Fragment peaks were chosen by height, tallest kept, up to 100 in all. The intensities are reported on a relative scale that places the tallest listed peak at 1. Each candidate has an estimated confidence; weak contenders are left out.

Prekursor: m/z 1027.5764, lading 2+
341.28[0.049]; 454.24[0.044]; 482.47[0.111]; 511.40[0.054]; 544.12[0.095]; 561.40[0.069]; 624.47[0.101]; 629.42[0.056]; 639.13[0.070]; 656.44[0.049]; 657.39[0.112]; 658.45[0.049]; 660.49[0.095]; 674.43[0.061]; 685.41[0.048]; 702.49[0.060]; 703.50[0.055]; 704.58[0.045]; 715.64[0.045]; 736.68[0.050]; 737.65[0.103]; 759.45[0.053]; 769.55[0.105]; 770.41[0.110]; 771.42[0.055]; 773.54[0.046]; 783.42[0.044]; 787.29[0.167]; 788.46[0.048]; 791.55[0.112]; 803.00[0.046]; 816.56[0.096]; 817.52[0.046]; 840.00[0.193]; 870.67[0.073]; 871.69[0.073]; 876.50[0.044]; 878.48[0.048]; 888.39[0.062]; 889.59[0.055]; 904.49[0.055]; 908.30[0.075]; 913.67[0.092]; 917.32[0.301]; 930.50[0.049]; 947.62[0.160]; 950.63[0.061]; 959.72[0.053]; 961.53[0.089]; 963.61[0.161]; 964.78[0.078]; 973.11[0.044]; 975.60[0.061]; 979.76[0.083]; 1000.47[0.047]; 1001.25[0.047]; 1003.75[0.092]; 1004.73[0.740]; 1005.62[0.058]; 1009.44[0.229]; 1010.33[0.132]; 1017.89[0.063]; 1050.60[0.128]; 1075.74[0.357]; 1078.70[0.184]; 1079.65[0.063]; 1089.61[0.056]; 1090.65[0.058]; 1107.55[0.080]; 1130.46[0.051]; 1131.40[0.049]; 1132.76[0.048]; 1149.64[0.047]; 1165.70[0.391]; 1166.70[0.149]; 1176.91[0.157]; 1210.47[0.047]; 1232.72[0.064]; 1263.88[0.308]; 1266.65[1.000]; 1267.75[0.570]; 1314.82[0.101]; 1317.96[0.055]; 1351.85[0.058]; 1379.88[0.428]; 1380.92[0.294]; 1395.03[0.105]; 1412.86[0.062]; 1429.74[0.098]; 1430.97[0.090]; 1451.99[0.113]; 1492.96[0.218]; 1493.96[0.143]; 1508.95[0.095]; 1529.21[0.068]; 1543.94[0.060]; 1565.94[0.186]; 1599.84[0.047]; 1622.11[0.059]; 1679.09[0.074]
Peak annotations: y4 at 511.40; y5 at 624.47; y6 at 737.65; y8 at 947.62; y9 at 1004.73; y10 at 1075.74; y11 at 1176.91; y12 at 1263.88; y13 at 1395.03; y14 at 1451.99; y15 at 1508.95; y16 at 1565.94; y17 at 1679.09; y17 2+ at 840.00; b7 at 660.49; b8 at 791.55; b9 at 878.48; b11 at 1050.60; b12 at 1107.55; b16 at 1543.94; b8-H2O at 773.54; b10-H2O at 961.53; b12-H2O at 1089.61; b15-H2O at 1412.86; y9 isotope at 1005.62
Best hit: YIVLGGGMSTAGPILIENIK(+8)
How sure: 0.99
Modifications: a heavy SILAC label on K20
Chemical formula: C87[13C]6H156N20[15N]2O27S
Calculated monoisotopic mass: 2053.1373 Da
Precursor mass error: +0.5 ppm
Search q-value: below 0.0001
Source protein: Glucokinase (glk, A0A0H3K8S3)
Residues: 263-282
Taxon: Staphylococcus aureus
Order not fixed by the main ion series: Y1-V3, P13-I14, E17-K20

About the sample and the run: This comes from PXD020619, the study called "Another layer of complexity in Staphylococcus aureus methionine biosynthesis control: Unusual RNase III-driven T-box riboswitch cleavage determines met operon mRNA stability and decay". Sample: Staphylococcus aureus subsp. aureus str. Newman. The peptides result from digestion with trypsin. Fragmentation by CID. Fragment tolerance: 0.5 m/z.